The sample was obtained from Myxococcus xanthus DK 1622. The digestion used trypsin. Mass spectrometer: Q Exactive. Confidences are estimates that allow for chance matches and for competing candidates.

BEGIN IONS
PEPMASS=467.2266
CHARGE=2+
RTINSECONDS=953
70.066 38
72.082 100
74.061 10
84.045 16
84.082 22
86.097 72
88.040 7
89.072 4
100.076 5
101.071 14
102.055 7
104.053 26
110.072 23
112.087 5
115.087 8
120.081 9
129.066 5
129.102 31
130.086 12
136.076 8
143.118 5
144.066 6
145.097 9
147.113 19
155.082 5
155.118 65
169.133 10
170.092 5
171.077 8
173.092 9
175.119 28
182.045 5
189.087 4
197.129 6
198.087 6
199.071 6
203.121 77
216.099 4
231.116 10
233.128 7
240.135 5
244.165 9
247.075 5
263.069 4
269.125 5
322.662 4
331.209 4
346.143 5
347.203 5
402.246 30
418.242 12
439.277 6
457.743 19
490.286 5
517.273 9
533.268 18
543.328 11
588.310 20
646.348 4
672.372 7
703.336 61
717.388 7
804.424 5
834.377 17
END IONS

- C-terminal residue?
  Arginine [R].

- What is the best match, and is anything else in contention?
  VMDADAGVR
Match probability: 0.99
Other possibilities: none

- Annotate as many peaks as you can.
  V immonium = 72.082; D immonium = 88.040; M immonium = 104.053; R-NH3 immonium = 112.087; y1 = 175.119; a2 = 203.121; b2 = 231.116; y3 = 331.209; b3 = 346.143; y4 = 402.246; y5 = 517.273; y6 = 588.310; y7 = 703.336; y8 = 834.377
Likely also present: QSALDAATR [z=2] - b2 = 216.099; y3 = 347.203; y4 = 418.242; y5 = 533.268; y6 = 646.348; y7 = 717.388; y8 = 804.424